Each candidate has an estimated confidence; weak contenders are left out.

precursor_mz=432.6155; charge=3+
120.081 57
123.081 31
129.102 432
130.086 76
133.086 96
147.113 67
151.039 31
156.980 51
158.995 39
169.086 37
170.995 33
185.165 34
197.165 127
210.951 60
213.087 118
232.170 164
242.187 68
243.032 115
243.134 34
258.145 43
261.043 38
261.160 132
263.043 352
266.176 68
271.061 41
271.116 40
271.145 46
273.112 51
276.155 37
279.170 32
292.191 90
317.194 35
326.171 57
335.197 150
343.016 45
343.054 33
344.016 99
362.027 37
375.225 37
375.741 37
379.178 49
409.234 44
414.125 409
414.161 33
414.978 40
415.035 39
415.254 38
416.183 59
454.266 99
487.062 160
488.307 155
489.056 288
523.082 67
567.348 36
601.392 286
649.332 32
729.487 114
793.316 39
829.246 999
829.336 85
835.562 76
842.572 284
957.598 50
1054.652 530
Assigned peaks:
y1+ +K	147.113
y2+ +E	276.155
y3+ +V	375.225
y4+ +L	488.307
y5+ +L	601.392
y6+ +K	729.487
y7+ +L	842.572
y8+ +D	957.598
y9+ +P	1054.652
b2+ +KI	242.187
b4+ +PD	454.266
b5+ +L	567.348
y1-H2O+	129.102
y1-NH3+	130.086
y2-H2O+	258.145
y5-H2O++	292.191
internal IPD	326.171
Call: KIPDLKLLVEK
Certainty: confident
Other possibilities: none close
Modifications: none
Molecular formula: C61H110N14O16
Monoisotopic mass: 1294.8224 Da
Intensity explained: 34%
Cleavages seen: 9 of 10
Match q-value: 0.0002
Protein's organism: Homo sapiens
Precursor neutral mass: 1294.825 Da

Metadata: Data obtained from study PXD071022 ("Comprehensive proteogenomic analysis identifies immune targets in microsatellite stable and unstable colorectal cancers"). The sample was taken from Homo sapiens. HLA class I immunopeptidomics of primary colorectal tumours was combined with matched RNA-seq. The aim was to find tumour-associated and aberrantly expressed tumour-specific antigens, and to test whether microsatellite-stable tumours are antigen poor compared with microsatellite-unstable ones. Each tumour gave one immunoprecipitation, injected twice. The sample: material: primary tumor tissue (colon); clinical group: colorectal adenocarcinoma; extract: HLA class I peptides (W6/32 immunoprecipitation). Peptides analyzed as is, no protease digest. Instrument: Orbitrap Ascend.